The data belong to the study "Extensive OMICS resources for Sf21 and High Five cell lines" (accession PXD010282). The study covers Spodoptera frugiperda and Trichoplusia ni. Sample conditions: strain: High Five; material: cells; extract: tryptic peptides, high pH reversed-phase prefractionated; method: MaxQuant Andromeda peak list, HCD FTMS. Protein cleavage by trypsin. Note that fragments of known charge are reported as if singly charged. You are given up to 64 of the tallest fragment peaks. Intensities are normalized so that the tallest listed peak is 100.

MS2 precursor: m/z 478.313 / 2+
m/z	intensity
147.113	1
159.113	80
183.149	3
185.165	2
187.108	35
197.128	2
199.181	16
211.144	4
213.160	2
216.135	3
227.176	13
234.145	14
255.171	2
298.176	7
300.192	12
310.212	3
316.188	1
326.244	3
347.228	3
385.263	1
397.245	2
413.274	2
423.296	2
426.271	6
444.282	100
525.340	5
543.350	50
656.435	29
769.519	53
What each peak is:
147.113	y1 +K
234.145	y2 +S
347.228	y3 +L
444.282	y4 +P
543.350	y5 +V
656.435	y6 +I
769.519	y7 +L
385.263	y7(2+)
187.108	b2 +SV
300.192	b3 +L
413.274	b4 +I
216.135	y2-18
426.271	y4-18
525.340	y5-18
159.113	a2
183.149	int. PL-28
185.165	int. VL-28
197.128	int. VP
199.181	int. LI-28
211.144	int. PL
213.160	int. VL
227.176	int. LI
298.176	int. PLS
310.212	int. IVP
326.244	int. VLI
397.245	int. VPLS
423.296	int. LIVP
Candidate: SVLIVPLSK (prob. 99%)
Theoretical neutral mass: 954.6114 Da | Bonds covered: 7 of 8 | Taxon: Trichoplusia ni | Precursor neutral mass: 954.611 Da